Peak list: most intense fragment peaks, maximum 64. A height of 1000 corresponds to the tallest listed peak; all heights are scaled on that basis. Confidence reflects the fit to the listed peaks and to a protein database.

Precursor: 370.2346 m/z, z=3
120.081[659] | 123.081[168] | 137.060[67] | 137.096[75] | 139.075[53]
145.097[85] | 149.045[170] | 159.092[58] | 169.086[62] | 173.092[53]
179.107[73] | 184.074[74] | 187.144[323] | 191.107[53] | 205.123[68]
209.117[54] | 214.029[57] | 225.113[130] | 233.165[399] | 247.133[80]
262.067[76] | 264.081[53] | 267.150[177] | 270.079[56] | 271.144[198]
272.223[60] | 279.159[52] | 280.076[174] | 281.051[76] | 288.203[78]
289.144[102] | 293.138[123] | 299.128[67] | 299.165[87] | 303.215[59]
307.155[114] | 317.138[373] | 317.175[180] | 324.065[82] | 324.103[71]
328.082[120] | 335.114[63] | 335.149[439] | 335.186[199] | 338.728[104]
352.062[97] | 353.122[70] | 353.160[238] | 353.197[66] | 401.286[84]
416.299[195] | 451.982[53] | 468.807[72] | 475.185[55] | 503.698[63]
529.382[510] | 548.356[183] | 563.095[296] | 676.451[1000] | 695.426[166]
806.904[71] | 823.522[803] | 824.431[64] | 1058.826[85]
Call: ATLFFILRK (99%)
Modified residues: none
Elemental formula: C55H89N13O11
Precursor error: +1.4 ppm
Protein match: Mitochondrial ubiquitin ligase activator of NFKB 1 (MUL1, Q969V5)
Protein's organism: Homo sapiens
Neutral mass: 1107.682 Da
Stretches of unproven order: A1-T2, R8-K9
Explained peaks:
mz,ion
120.08,imm. F
145.10,a2
173.09,b2
303.22,y2
338.73,y5^2+
416.30,y3
468.81,y7^2+
529.38,y4
676.45,y5
823.52,y6

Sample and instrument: Derived from Homo sapiens. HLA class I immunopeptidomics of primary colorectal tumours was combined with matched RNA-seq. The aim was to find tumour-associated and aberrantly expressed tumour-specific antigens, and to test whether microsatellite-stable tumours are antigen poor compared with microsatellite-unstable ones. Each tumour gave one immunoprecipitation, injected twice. Take into account that no protease digestion was applied to these peptides. Spectrometer: Orbitrap Ascend.